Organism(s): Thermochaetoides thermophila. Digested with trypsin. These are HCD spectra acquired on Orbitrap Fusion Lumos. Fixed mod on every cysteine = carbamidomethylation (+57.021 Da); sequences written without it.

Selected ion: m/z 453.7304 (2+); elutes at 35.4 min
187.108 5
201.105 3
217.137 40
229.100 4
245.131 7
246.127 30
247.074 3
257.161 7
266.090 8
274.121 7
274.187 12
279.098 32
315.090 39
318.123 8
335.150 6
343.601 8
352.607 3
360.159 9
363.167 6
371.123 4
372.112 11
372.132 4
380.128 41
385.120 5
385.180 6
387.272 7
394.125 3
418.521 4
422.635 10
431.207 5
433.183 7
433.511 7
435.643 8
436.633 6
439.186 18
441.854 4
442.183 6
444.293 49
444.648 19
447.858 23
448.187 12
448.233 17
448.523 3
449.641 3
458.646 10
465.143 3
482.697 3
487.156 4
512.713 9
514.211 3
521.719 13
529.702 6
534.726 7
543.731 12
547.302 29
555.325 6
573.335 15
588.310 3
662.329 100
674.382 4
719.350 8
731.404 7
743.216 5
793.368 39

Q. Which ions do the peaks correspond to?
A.
| m/z | ion |
|---|---|
| 335.150 | y2 +CR |
| 448.233 | y3 +L |
| 547.302 | y4 +V |
| 662.329 | y5 +D |
| 793.368 | y6 +M |
| 245.131 | b2 +LM |
| 360.159 | b3 +D |
| 318.123 | y2-NH3 |
| 431.207 | y3-NH3 |
| 217.137 | a2 |

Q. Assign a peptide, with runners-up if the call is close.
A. LMDVLCR 99%

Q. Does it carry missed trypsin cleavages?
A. No missed sites.

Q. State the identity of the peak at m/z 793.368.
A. Ion y6 is the peak at m/z 793.368: the last 6 residues (MDVLCR), charge 1+.